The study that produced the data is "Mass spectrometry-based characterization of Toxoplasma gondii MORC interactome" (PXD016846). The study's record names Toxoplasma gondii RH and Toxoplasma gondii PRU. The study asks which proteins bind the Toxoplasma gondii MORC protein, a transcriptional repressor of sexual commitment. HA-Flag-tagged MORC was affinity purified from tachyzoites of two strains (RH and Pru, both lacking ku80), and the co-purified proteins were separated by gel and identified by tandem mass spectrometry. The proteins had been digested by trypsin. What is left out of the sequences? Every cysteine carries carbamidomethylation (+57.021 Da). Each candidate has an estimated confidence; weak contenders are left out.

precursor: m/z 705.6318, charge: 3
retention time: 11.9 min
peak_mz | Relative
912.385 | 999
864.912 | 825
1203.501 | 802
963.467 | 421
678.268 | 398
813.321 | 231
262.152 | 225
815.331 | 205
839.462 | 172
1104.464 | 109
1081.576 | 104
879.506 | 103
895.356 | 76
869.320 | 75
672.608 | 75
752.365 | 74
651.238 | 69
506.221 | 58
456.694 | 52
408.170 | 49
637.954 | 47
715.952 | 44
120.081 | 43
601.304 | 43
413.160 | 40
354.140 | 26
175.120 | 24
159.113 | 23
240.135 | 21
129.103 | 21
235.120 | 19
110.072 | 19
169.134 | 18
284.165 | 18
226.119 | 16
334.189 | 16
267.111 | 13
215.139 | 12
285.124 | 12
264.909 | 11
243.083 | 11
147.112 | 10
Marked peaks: 175.12 -> y1, 262.15 -> y2, 506.22 -> y4, 678.27 -> y6, 815.33 -> y7, 408.17 -> y7 2+, 672.61 -> y18 3+, 813.32 -> b7, 912.39 -> b8, 456.69 -> b8 2+, 1203.50 -> b11, 895.36 -> y8-NH3, 235.12 -> int(PH), 267.11 -> int(HE), 354.14 -> int(ESH), 651.24 -> int(PHGDED), 110.07 -> imm. H, 120.08 -> imm. F
Rank 1: VCAESHEVSGFPHGDEDSR
Confidence: 90%
PTMs: only the fixed ones
Theoretical neutral mass: 2113.8759 Da
Mass error: -1.1 ppm
Share of listed intensity explained: 60%
Cleavages seen: 9 of 18
Protein match: AP2 domain transcription factor AP2XII-1 (BN1205_070880, B9PQJ9)
Precursor neutral mass: 2113.874 Da
Residues whose order the peaks leave open: C2-E7, S9-F11, G14-D15, E16-D17